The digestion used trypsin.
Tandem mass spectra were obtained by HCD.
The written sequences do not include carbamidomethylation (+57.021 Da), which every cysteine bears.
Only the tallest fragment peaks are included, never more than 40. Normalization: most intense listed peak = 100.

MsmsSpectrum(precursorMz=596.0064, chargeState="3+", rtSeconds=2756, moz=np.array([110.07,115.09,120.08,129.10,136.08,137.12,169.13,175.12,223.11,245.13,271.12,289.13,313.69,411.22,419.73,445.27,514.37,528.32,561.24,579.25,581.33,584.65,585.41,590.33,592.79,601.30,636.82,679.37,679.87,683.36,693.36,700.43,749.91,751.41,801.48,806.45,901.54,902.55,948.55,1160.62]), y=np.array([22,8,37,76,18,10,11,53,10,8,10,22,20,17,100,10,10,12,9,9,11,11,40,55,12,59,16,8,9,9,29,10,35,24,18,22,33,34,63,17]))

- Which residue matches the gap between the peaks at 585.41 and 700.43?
  The spacing of 115.02 matches aspartate (D), whose residue mass is 115.03.

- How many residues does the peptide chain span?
  15 amino acid residues.

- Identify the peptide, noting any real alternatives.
  KRGQRPDFTDAIILR
Reliability: secure
Other contenders: none close

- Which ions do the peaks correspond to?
  120.08 (imm. F) | 175.12 (y1) | 313.69 (b5^2+) | 411.22 (b7-NH3^2+) | 419.73 (b7^2+) | 514.37 (y4) | 585.41 (y5) | 590.33 (precursor-NH3^3+) | 592.79 (b10-NH3^2+) | 601.30 (b10^2+) | 636.82 (b11^2+) | 693.36 (b12^2+) | 700.43 (y6) | 749.91 (b13^2+) | 751.41 (y13^2+) | 801.48 (y7) | 806.45 (b14^2+) | 948.55 (y8) | 1160.62 (y10)

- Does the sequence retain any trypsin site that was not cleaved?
  Yes: after K1 and R2 (2 in all).

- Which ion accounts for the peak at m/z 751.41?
  m/z 751.41, ion y13^2+, the last 13 residues (GQRPDFTDAIILR), charge 2+.

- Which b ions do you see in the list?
  b5, b7, b10, b11, b12, b13 and b14.

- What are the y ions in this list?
  y1, y4, y5, y6, y7, y8, y10 and y13.